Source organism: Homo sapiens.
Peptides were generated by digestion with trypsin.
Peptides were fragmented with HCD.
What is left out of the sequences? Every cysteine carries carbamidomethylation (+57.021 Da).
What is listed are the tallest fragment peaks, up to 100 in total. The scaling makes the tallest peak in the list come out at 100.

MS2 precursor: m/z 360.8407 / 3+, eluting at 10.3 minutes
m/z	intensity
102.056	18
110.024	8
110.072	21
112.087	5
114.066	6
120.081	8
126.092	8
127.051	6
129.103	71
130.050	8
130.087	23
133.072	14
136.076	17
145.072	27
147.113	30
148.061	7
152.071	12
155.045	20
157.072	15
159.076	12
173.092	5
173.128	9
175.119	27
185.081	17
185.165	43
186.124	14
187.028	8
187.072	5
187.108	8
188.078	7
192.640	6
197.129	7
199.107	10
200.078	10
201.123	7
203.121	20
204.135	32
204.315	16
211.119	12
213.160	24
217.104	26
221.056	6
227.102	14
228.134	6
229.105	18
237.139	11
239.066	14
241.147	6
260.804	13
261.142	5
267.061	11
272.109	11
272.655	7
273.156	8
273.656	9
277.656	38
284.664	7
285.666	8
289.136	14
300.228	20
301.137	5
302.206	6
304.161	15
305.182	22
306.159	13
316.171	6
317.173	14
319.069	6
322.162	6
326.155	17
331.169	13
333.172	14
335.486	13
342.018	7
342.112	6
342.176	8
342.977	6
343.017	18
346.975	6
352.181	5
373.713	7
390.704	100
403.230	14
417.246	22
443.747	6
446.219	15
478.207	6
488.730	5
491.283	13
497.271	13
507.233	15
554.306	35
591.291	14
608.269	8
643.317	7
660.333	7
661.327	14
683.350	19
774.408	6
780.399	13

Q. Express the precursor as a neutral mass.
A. 1079.500 Da, obtained as 3 × (m/z − 1.00728).

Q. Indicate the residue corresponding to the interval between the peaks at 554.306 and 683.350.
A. A residue mass of 129.043, that of glutamate (E), matches the observed gap of 129.044.

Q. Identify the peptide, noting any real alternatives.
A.
  NGEPEHIER [0.99]

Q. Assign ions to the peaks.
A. y1 175.119; y2 304.161; y3 417.246; y4 554.306; y4(2+) 277.656; y5 683.350; y5(2+) 342.176; y6 780.399; y6(2+) 390.704; y6(3+) 260.804; y5-H2O(2+) 333.172; y7-H2O(2+) 446.219; b2-NH3 155.045; Imm-E 102.056; Imm-H 110.072; Imm-R-NH3 112.087